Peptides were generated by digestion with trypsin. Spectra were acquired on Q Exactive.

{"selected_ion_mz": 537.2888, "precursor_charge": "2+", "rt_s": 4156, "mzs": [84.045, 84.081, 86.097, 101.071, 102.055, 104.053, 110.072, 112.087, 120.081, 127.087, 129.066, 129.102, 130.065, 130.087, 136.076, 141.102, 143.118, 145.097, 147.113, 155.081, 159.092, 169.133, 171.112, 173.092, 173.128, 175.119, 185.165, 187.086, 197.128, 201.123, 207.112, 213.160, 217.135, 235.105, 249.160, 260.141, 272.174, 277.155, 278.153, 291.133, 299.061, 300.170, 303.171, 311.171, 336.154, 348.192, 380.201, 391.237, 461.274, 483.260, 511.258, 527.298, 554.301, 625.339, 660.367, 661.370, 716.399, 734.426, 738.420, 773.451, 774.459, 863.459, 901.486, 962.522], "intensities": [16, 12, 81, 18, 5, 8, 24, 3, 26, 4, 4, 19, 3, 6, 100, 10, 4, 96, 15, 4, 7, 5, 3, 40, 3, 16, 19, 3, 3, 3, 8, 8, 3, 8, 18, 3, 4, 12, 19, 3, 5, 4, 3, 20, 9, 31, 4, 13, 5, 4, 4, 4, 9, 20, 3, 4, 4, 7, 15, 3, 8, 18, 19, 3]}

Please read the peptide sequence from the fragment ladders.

Neutral mass 1072.563 Da (precursor m/z 537.2888, 2+).

y series from the C-terminal end, starting value H2O + H+ (19.018):
y1 147.113: +128.095 = K
y2 278.153: +131.040 = M
y3 391.237: +113.084 = L/I
y4 554.301: +163.064 = Y
y5 625.339: +71.038 = A
y6 738.420: +113.081 = L/I
y7 901.486: +163.066 = Y
Difference between MH+ and the last y ion: 172.08 = possibly A + T

Starting from a proton (1.007), the b series reads from the N-terminus:
b2 173.092: +172.085 = possibly A + T
b3 336.154: +163.062 = Y

Combined: <172.085>YLAYLMK. These steps give only the mass of each gap. Leu and Ile weigh the same, so both are written L.

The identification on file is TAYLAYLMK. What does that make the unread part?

172.085: TA, 172.085 by calculation
The peptide's calculated mass is 1072.563 Da.

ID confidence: 99%
Peaks accounted for: 136.076: immonium Y, 145.097: a2, 86.097: immonium L/I, 173.092: b2, 348.192: int. AYL, 625.339: y5, 129.102: y1-H2O, 901.486: y7, 278.153: y2, 249.160: int. YL-CO, 738.420: y6, 147.113: y1, 391.237: y3, 277.155: int. YL, 84.081: immonium K-NH3, 336.154: b3, 554.301: y4, 104.053: immonium M, 130.087: y1-NH3, 461.274: int. LAYL, 155.081: b2-H2O, 511.258: int. YLAY, 260.141: y2-H2O